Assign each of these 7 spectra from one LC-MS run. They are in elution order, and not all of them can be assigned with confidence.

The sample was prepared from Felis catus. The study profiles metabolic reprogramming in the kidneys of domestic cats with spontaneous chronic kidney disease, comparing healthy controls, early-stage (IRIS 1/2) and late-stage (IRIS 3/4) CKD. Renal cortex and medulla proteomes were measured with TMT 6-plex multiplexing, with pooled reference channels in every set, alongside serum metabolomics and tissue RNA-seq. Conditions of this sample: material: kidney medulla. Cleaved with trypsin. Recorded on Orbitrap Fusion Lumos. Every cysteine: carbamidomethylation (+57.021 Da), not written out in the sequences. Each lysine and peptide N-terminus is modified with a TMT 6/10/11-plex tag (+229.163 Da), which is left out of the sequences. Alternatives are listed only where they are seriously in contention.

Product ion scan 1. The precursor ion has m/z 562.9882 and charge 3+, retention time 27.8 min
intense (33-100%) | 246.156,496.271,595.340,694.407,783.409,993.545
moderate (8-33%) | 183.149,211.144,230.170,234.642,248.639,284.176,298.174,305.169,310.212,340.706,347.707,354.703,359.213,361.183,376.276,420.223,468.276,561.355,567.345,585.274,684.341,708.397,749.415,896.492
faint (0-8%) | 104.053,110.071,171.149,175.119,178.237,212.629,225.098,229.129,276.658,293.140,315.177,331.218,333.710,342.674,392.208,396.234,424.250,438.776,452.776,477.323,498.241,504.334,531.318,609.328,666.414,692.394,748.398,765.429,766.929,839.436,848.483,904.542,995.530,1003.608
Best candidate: no peptide assigned

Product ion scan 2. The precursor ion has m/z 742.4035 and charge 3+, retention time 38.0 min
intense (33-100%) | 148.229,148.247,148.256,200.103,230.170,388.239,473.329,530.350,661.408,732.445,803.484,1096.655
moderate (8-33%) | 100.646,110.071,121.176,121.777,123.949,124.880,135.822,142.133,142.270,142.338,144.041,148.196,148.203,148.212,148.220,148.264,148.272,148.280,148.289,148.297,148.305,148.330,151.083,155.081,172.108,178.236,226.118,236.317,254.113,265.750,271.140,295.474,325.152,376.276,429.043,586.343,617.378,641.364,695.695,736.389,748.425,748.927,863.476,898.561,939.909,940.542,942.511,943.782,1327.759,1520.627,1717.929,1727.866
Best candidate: no peptide assigned

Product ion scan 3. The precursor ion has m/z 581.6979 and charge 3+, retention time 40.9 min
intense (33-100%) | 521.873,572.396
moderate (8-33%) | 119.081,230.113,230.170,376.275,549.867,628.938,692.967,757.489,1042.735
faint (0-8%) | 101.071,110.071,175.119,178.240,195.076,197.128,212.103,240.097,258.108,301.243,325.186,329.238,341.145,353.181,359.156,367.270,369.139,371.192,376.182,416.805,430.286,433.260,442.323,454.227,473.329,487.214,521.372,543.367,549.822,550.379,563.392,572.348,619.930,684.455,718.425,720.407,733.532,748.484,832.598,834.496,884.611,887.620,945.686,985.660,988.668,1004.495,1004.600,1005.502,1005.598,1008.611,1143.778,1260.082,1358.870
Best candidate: no peptide assigned

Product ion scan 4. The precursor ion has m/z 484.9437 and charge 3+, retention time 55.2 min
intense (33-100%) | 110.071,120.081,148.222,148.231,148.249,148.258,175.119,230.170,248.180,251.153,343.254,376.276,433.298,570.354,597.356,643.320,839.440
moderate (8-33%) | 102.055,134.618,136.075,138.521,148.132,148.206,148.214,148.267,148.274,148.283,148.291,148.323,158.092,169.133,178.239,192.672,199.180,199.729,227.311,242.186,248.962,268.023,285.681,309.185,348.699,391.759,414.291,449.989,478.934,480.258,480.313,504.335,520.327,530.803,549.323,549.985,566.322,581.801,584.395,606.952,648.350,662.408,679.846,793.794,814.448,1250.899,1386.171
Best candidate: DRIPVYSAFR - high
Matched intensity: 29%
Stretches of unproven order: D1-R2, P4-V5
Marked peaks: 120.08: immonium F, 136.08: immonium Y, 158.09: y1-NH3, 175.12: y1, 230.17: whole tag, 251.15: b2 2+, 480.26: y4, 530.80: b7 2+, 566.32: b8 2+, 597.36: b3-NH3, 643.32: y5, 839.44: y7

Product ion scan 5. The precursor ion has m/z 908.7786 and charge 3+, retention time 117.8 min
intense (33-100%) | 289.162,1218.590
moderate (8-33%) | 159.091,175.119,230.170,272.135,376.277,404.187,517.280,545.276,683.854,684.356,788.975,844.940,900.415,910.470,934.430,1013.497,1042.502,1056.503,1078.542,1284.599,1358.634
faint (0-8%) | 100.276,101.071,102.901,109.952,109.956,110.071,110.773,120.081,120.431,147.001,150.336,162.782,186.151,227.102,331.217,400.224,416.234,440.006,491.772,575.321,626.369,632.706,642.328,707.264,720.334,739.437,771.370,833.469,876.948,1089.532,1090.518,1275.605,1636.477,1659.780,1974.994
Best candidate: unassigned

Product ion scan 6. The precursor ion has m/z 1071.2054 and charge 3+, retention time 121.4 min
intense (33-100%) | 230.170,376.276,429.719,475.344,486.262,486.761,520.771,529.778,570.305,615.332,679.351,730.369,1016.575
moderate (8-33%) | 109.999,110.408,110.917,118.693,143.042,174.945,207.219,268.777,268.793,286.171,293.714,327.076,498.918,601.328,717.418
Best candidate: no peptide assigned

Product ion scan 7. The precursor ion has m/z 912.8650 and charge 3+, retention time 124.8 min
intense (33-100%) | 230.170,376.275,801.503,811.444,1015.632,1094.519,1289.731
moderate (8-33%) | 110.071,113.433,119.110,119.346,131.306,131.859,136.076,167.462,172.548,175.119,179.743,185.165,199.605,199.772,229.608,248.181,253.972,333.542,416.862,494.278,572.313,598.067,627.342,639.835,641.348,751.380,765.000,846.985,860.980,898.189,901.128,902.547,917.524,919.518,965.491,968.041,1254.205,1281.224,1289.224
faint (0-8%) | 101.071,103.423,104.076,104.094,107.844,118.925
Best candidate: no peptide assigned